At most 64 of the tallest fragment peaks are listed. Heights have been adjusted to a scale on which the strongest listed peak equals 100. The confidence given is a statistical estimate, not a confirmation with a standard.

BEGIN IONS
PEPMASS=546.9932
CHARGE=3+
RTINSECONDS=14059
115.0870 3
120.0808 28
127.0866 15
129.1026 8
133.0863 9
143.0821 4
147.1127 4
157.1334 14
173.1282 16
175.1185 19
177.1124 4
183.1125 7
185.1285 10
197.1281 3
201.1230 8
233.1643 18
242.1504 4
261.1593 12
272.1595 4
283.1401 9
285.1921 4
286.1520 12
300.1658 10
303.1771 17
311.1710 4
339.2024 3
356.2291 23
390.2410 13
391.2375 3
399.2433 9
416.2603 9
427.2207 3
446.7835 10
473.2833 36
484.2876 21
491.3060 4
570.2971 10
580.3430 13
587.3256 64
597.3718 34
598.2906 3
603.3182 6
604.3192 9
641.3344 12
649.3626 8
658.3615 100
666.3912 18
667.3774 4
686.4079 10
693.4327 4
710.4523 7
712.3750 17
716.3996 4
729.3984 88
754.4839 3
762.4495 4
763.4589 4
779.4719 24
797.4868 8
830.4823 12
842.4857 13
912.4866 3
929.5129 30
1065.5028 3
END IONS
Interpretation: [Carbamyl]-ALKQLLSLAANGIQR
Confidence in the match: near certain, 99%
Modifications: carbamylation on the N-terminus
Elemental formula: C71H127N23O21
Monoisotopic mass: 1637.9577 Da
Precursor mass error: +0.1 ppm
Bonds covered: 12 of 14
Protein's organism: Homo sapiens
Residues whose order the peaks leave open: A1-K3
Identified fragments:
175.1185	y1
303.1771	y2
416.2603	y3
473.2833	y4
587.3256	y5
658.3615	y6
729.3984	y7
842.4857	y8
929.5129	y9
356.2291	b3
484.2876	b4
597.3718	b5
710.4523	b6
797.4868	b7
399.2433	b7^2
491.3060	b9^2
286.1520	y2-17
570.2971	y5-17
641.3344	y6-17
712.3750	y7-17
912.4866	y9-17
339.2024	b3-17
580.3430	b5-17
693.4327	b6-17
779.4719	b7-18
390.2410	b7-18^2
446.7835	b8-18^2
115.0870	AA-28 internal
143.0821	AA internal
157.1334	LA-28 internal
173.1282	LS-28 internal
183.1125	LS-18 internal
185.1285	LA internal
201.1230	LS internal
242.1504	QL internal
272.1595	SLA internal

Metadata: The sample was prepared from Homo sapiens. The sample: strain: LoVo. Enzymatic digestion was performed using trypsin. Fragmentation type: HCD.